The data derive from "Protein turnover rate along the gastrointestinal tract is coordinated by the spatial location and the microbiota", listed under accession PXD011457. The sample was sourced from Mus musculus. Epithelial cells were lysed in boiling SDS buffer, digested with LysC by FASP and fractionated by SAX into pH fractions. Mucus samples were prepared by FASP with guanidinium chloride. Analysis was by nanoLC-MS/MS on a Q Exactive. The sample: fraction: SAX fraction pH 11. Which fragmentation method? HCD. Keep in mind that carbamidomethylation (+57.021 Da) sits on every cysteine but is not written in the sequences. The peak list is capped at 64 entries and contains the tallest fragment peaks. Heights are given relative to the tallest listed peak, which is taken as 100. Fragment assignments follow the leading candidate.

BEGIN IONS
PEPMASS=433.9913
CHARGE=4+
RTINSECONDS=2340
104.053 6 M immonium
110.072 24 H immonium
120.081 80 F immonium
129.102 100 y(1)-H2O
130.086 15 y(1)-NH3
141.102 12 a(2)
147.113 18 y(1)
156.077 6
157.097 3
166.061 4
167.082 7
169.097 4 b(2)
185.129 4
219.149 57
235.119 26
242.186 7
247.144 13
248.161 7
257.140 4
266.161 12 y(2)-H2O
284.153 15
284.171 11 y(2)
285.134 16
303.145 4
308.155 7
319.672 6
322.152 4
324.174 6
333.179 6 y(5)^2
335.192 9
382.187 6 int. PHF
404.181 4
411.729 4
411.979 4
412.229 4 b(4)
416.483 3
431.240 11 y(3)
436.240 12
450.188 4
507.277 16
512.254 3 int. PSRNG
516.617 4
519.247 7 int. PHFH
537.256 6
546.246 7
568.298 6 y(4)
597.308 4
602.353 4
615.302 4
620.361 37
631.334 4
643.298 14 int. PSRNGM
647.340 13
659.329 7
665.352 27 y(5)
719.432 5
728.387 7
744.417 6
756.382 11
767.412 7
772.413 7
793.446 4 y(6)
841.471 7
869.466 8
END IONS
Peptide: APSRNGMILKPHFHK
How sure: confident
Error: +0.3 ppm | Matched intensity: 48% | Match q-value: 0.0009 | From protein: Large ribosomal subunit protein eL13 (Rpl13, P47963) | Position in protein: 2-16 | Order not fixed by the main ion series: A1-P2, S3-R4, N5-L9